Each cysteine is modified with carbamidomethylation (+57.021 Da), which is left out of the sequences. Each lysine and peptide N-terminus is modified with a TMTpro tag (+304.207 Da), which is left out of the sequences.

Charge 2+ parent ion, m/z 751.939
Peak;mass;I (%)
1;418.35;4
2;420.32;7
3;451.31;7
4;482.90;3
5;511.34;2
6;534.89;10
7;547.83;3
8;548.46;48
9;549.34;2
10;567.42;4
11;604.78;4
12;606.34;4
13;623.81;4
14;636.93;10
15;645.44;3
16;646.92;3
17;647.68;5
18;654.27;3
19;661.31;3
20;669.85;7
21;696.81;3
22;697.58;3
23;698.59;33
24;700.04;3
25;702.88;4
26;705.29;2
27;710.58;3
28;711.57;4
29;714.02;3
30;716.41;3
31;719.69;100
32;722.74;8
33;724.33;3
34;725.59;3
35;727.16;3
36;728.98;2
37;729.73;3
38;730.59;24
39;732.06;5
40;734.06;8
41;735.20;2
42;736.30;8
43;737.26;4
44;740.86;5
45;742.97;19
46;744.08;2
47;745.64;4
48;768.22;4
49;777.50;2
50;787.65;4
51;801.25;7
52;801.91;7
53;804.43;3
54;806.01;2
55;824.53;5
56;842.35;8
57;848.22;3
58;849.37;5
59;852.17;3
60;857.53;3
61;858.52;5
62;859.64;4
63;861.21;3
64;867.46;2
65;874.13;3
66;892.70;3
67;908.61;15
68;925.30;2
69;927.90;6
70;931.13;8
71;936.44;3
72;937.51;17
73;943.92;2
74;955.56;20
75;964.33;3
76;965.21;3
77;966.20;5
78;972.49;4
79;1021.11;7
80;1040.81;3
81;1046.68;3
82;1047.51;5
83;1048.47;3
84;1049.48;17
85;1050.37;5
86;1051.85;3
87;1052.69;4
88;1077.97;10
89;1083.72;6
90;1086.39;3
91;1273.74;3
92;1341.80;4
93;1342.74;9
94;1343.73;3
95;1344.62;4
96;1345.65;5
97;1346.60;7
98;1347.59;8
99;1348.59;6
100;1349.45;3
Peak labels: y_1 at 451.31 | y_2 at 548.46 | y_7 at 1083.72 | b_1 at 420.32 | b_2 at 567.42 | b_5 at 842.35 | b_6 at 955.56 | b_7 at 1052.69 | y_4-H2O at 730.59 | b_5-H2O at 824.53 | b_6-H2O at 937.51 | parent-H2O(2+) at 742.97
Top candidate: DFSTSIPK (very high, 98%)
Mods: only the fixed ones
Calculated monoisotopic mass: 1501.8637 Da
Protein: Interleukin-1 receptor-associated kinase-like 2 (IRAK2, O43187)
Location: 177-184

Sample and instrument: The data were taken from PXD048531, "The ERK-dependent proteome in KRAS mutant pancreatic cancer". The sample is from Homo sapiens. Sample details: material: cultured cells; health: pancreatic ductal adenocarcinoma (KRAS mutant); extract: total peptides (global proteome); multiplexed conditions: SCH772984 1 uM vs vehicle (DMSO), 1 h and 24 h; fraction: 8. Proteins were digested with trypsin. The instrument was Orbitrap Fusion Lumos, and the fragmentation method was CID. Fragments were measured at unit resolution, so match them within 0.5 m/z.